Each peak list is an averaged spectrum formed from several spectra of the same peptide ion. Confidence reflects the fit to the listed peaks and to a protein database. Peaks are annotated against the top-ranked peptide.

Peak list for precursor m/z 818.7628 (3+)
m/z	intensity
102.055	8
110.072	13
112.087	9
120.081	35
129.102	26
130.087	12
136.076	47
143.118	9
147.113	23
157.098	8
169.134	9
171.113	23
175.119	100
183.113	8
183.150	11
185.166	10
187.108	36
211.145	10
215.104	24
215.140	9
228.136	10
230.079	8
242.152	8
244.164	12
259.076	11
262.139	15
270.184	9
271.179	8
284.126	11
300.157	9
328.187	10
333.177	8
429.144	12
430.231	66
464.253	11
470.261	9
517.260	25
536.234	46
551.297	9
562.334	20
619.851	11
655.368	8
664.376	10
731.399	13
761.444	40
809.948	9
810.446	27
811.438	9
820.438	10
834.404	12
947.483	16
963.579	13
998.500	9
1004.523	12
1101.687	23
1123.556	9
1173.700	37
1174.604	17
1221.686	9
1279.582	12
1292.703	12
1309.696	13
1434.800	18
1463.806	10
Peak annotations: 147.113: y1; 262.139: y2; 333.177: y3; 430.231: y4; 517.260: y5; 731.399: y7; 1004.523: y10; 171.113: b2; 270.184: b3; 834.404: b8; 947.483: b9; 1174.604: b11; 129.102: y1-H2O; 130.087: y1-NH3; 143.118: a2; 284.126: PAD internal; 102.055: imm. E; 136.076: imm. Y
Sequences that fit:
#1 LGVENDIALLNYLSSVTLSPADK and a sodium ion in place of a proton (+21.982 Da), position not fixed by the fragments (very high, 99%)
Source protein: Transcriptional regulatory protein RcsB (rcsB, P0DMC7)

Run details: Taxon: Escherichia coli. The data were collected using HCD fragmentation.